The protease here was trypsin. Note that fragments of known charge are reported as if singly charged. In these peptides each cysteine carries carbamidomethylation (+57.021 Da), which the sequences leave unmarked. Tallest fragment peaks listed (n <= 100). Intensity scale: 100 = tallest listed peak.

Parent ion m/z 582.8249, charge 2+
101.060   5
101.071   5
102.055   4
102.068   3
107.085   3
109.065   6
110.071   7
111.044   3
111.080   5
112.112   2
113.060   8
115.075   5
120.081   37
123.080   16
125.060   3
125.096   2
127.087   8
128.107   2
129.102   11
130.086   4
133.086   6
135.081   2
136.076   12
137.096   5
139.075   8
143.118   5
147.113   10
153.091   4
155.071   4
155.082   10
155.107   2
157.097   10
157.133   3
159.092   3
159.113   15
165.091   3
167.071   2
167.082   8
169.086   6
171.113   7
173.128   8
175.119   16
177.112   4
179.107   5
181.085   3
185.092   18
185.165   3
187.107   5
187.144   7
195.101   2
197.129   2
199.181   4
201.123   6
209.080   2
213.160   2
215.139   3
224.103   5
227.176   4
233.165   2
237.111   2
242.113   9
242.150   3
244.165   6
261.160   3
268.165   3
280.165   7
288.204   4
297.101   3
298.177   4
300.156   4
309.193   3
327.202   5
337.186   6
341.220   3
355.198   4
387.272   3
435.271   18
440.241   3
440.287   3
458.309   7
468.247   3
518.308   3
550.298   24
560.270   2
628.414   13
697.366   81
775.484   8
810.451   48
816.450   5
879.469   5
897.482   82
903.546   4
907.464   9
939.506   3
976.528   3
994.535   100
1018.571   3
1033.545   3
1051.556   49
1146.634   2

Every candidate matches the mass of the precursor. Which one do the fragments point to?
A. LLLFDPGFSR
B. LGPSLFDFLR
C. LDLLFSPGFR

Answer: B
b and y ion matches: 3 for A, 12 for B and 2 for C.

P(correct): 99%
Fragment annotation:
175.119: y(1)
288.204: y(2)
435.271: y(3)
550.298: y(4)
697.366: y(5)
810.451: y(6)
897.482: y(7)
994.535: y(8)
1051.556: y(9)
171.113: b(2)
268.165: b(3)
355.198: b(4)
879.469: y(7)-H2O
440.241: y(7)-H2O 2+
976.528: y(8)-H2O
1033.545: y(9)-H2O
337.186: b(4)-H2O
143.118: a(2)
327.202: a(4)
127.087: int GP-CO
155.082: int GP
157.097: int PS-CO
167.082: int PS-H2O
173.128: int SL-CO
185.092: int PS
201.123: int SL
224.103: int GPS-H2O
233.165: int LF-CO
242.113: int GPS
261.160: int LF
280.165: int PSL-H2O
298.177: int PSL
560.270: int PSLFD
120.081: F immonium